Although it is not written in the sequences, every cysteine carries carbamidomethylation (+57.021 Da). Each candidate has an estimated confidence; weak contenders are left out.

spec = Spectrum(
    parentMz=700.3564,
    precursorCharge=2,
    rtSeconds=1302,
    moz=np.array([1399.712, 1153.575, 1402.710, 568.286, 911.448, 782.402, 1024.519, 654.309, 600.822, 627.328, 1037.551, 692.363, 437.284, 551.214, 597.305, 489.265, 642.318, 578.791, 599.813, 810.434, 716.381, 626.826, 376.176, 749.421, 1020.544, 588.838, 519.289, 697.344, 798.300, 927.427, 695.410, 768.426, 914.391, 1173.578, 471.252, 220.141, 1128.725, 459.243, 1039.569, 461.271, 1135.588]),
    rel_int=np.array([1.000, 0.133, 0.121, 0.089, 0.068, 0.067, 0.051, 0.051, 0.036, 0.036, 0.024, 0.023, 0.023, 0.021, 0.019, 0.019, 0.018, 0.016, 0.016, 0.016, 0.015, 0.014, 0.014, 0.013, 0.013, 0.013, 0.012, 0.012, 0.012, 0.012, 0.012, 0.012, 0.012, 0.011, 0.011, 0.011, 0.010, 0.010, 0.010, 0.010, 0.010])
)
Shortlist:
1. FVELEKNTYEK: 99%
Calculated mass: 1398.7031 Da | Bonds covered: 6 of 10 | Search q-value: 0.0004 | Neutral mass: 1398.698 Da | Residues the ladder does not order: N7-K11
Matched peaks:
b4-H2O	471.252
b4	489.265
y9-H2O++	568.286
y10++	626.826
y5	654.309
y6	782.402
y7	911.448
y8	1024.519
y9	1153.575
parent	1399.712

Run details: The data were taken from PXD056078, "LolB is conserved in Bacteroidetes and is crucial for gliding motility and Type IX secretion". Sampled organism(s): Flavobacterium johnsoniae. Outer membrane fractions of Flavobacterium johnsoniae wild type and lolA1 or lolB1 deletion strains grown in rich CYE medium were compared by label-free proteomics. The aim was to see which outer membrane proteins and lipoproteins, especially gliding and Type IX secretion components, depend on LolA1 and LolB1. Membranes pelleted by ultracentrifugation, inner membrane solubilized with N-lauroylsarcosine; FASP trypsin digestion; nanoElute2 60 min gradient, C18 25 cm column; timsTOF Pro PASEF; PEAKS label-free quantification. Digestion: trypsin. The peptides were measured on timsTOF Pro.